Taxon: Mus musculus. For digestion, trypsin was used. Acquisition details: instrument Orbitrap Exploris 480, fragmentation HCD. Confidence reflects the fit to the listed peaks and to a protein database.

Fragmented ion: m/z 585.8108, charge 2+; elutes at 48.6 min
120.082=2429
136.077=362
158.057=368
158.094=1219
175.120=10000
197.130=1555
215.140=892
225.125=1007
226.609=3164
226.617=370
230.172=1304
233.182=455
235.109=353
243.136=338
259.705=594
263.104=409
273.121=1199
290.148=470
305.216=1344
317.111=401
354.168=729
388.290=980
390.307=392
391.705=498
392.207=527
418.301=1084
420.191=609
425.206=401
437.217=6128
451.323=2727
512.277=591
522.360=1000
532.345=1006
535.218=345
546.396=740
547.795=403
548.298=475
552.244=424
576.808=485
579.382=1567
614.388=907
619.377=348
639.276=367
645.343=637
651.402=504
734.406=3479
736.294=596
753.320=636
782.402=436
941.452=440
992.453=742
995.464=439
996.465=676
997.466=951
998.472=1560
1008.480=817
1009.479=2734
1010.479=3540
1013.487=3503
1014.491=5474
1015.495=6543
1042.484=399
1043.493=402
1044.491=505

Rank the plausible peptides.
(+304.21)-LNSDFDR
Est. probability: 99%

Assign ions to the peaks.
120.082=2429 [immonium F]
136.077=362 [none]
158.057=368 [none]
158.094=1219 [y1-17]
175.120=10000 [y1]
197.130=1555 [none]
215.140=892 [none]
225.125=1007 [none]
226.609=3164 [none]
226.617=370 [none]
230.172=1304 [none]
233.182=455 [none]
235.109=353 [none]
243.136=338 [none]
259.705=594 [none]
263.104=409 [none]
273.121=1199 [y2-17]
290.148=470 [y2]
305.216=1344 [cleaved tag]
317.111=401 [internal NSD]
354.168=729 [none]
388.290=980 [none]
390.307=392 [a1]
391.705=498 [none]
392.207=527 [none]
418.301=1084 [b1]
420.191=609 [y3-17]
425.206=401 [none]
437.217=6128 [y3]
451.323=2727 [none]
512.277=591 [none]
522.360=1000 [none]
532.345=1006 [b2]
535.218=345 [y4-17]
546.396=740 [none]
547.795=403 [none]
548.298=475 [none]
552.244=424 [y4]
576.808=485 [parent-18^2]
579.382=1567 [none]
614.388=907 [none]
619.377=348 [b3]
639.276=367 [y5]
645.343=637 [none]
651.402=504 [none]
734.406=3479 [b4]
736.294=596 [y6-17]
753.320=636 [y6]
782.402=436 [none]
941.452=440 [none]
992.453=742 [none]
995.464=439 [none]
996.465=676 [none]
997.466=951 [none]
998.472=1560 [none]
1008.480=817 [none]
1009.479=2734 [none]
1010.479=3540 [none]
1013.487=3503 [none]
1014.491=5474 [none]
1015.495=6543 [none]
1042.484=399 [none]
1043.493=402 [none]
1044.491=505 [none]

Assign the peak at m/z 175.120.
Identity of m/z 175.120: y1 - the last residue (R), charge 1+.

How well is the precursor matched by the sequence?
Taking 585.8073 as the calculated m/z, the error equals +5.9 ppm.

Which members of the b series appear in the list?
b1, b2, b3 and b4.

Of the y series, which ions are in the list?
y1, y2, y3, y4, y5 and y6.